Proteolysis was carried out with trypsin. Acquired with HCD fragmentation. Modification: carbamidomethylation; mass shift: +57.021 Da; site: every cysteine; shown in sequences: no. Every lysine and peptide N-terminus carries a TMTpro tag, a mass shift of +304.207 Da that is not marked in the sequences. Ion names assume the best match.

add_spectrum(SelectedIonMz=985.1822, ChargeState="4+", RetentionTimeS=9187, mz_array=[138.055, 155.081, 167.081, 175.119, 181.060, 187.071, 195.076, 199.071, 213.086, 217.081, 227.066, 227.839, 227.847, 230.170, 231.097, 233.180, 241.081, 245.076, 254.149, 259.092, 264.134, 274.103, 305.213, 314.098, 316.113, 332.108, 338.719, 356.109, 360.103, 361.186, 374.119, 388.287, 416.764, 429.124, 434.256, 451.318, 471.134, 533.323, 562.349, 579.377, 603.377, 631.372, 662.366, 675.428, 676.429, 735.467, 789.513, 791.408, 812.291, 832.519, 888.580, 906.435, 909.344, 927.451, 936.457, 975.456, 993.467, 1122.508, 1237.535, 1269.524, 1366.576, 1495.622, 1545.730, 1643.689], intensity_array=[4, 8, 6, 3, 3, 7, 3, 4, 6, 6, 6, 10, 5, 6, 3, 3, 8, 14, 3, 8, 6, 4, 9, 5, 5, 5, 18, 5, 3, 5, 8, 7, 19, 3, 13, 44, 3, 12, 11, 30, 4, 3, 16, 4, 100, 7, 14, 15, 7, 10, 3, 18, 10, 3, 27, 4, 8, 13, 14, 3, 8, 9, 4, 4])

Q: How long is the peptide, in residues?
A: 29 residues.

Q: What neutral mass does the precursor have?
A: Subtract 1.00728 from the m/z and multiply the result by 4: 3936.700 Da.

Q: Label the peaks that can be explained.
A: 187.071 internal-GE | 199.071 internal-SE-H2O | 217.081 internal-SE | 227.066 internal-ED-H2O | 231.097 internal-EE-CO | 241.081 internal-EE-H2O | 245.076 internal-ED | 259.092 internal-EE | 274.103 internal-SGE | 305.213 tag ion | 314.098 internal-EDS-H2O | 316.113 internal-GEE | 332.108 internal-EDS | 338.719 y3++ | 356.109 internal-EED-H2O | 360.103 internal-EDD | 374.119 internal-EED | 434.256 b1 | 451.318 y1 | 533.323 b2 | 562.349 y2-NH3 | 579.377 y2 | 662.366 b3 | 676.429 y3 | 789.513 y4 | 791.408 b4 | 888.580 y5 | 906.435 b5 | 975.456 b6-H2O | 993.467 b6 | 1122.508 b7 | 1237.535 b8 | 1366.576 b9 | 1495.622 b10

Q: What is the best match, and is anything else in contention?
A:
1. EVEEDSEDEEM(+15.99)SEDEEDDSSGEEVVIPQK [0.99]

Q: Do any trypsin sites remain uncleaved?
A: No site was missed.